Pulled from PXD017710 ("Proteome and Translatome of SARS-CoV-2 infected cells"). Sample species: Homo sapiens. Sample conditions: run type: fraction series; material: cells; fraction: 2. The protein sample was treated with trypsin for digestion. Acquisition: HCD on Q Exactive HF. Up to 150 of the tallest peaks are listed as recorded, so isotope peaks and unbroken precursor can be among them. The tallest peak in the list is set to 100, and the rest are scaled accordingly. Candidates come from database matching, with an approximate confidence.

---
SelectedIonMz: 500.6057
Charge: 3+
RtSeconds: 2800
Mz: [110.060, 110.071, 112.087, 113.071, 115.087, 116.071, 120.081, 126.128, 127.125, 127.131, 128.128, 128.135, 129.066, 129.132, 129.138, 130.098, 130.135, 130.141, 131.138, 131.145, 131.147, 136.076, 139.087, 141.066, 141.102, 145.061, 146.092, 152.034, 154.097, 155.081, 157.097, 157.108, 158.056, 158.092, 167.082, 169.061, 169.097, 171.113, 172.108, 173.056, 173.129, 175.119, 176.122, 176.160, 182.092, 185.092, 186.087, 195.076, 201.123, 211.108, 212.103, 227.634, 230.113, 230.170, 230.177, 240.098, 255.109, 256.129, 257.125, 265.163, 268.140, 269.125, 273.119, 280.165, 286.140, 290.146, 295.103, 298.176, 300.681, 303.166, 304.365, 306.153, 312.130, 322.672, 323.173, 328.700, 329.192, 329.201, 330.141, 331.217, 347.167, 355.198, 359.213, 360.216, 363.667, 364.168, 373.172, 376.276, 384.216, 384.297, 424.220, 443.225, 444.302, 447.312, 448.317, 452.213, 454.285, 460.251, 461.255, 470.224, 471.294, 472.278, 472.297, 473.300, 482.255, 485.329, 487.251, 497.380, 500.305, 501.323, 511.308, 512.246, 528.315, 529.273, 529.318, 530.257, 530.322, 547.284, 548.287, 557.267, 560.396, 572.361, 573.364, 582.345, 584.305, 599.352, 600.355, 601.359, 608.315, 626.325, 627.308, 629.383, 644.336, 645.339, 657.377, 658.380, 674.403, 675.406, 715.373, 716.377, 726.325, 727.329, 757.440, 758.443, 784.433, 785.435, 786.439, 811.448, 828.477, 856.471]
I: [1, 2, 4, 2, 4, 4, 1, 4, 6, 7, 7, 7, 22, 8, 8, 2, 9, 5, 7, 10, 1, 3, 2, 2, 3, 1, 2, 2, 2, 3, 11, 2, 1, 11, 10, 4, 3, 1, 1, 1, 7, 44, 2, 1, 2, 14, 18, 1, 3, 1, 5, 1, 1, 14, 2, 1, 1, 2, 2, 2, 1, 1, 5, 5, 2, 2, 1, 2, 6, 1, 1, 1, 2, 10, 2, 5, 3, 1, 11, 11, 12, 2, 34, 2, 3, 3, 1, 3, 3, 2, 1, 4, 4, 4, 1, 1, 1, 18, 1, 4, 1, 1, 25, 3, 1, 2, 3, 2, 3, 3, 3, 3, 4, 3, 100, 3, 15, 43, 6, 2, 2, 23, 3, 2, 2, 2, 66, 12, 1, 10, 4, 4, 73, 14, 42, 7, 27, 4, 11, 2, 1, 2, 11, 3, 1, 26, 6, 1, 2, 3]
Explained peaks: 175.119 y1 +R; 290.146 y2 +D; 347.167 y3 +G; 460.251 y4 +L; 547.284 y5 +S; 644.336 y6 +P; 322.672 y6++; 715.373 y7 +A; 359.213 b1 +(tmt)-E; 472.297 b2 +L; 529.318 b3 +G; 600.355 b4 +A; 657.377 b5 +G; 785.435 b6 +Q; 856.471 b7 +A; 157.108 y1-H2O; 158.092 y1-NH3; 273.119 y2-NH3; 330.141 y3-NH3; 443.225 y4-NH3; 529.273 y5-H2O; 530.257 y5-NH3; 626.325 y6-H2O; 627.308 y6-NH3; 454.285 b2-H2O; 511.308 b3-H2O; 582.345 b4-H2O; 331.217 a1; 444.302 a2; 572.361 a4; 629.383 a5; 757.440 a6; 828.477 a7; 129.066 internal GA; 141.102 internal AP-CO; 145.061 internal GD-CO; 157.097 internal PS-CO; 167.082 internal PS-H2O; 169.097 internal AP; 171.113 internal LG; 173.056 internal GD; 173.129 internal SL-CO; 185.092 internal PS; 186.087 internal GQ; 201.123 internal SL; 256.129 internal APS; 257.125 internal AGQ; 280.165 internal PSL-H2O; 286.140 internal LGD; 298.176 internal PSL; 355.198 internal PSLG; 373.172 internal SLGD; 470.224 internal PSLGD; 112.087 immonium R-NH3; 230.170 intact tag; 126.128 reporter; 127.125 reporter; 127.131 reporter; 128.128 reporter; 128.135 reporter; 129.132 reporter; 129.138 reporter; 130.135 reporter; 130.141 reporter; 131.138 reporter; 131.145 reporter; 131.147 reporter; 176.122 y1 isotope; 323.173 y6++ isotope; 360.216 b1 isotope; 461.255 y4 isotope; 473.300 b2 isotope; 530.322 b3 isotope; 548.287 y5 isotope; 573.364 a4 isotope; 601.359 b4 isotope; 645.339 y6 isotope; 658.380 b5 isotope; 716.377 y7 isotope; 758.443 a6 isotope; 786.439 b6 isotope
Top hit: (tmt)-ELGAGQAPSLGDR, 0.99
Molecular formula: C60[13C]4H107N18[15N]O22; Calculated mass: 1498.7943 Da; Error: +0.7 ppm; Explained intensity: 84%; Backbone bonds with an ion: 12 of 12; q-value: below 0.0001; Protein match: Cytochrome P450 2S1 (CYP2S1, Q96SQ9); Residues: 335-347; Taxon: Homo sapiens; Order taken from the database: none